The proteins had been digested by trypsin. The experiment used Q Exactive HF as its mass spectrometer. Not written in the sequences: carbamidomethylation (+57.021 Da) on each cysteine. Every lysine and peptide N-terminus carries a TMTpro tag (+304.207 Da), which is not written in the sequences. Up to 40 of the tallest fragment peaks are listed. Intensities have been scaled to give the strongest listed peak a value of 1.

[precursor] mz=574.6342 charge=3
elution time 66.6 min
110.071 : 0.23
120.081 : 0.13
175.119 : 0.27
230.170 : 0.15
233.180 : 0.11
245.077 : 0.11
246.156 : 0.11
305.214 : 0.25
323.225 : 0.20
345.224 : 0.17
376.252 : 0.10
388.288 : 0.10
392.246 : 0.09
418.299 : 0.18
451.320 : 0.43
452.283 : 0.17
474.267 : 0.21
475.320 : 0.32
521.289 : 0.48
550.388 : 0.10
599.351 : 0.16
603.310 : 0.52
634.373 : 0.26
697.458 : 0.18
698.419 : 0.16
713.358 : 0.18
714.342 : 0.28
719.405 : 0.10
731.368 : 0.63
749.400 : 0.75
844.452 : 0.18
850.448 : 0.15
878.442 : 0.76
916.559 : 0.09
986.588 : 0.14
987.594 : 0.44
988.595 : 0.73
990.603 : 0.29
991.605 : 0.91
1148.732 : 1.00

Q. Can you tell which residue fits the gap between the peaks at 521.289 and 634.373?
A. The separation is 113.084, consistent with leucine or isoleucine (L/I) at residue mass 113.084.

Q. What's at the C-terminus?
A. Arginine [R].

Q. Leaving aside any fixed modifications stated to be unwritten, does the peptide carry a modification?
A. None.

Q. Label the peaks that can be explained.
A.
y1 +R: 175.119
y2 +A: 246.156
y3 +V: 345.224
y4 +E: 474.267
y5 +E: 603.310
y6 +Q: 731.368
y7 +L: 844.452
b1 +S: 392.246
b2 +E: 521.289
b3 +L: 634.373
b4 +D: 749.400
b5 +E: 878.442
y6-H2O: 713.358
y6-NH3: 714.342
a5: 850.448
int DE: 245.077
cleaved tag: 305.214

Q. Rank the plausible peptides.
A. SELDELQEEVAR (prob. 99%)

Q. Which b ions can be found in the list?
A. b1, b2, b3, b4 and b5.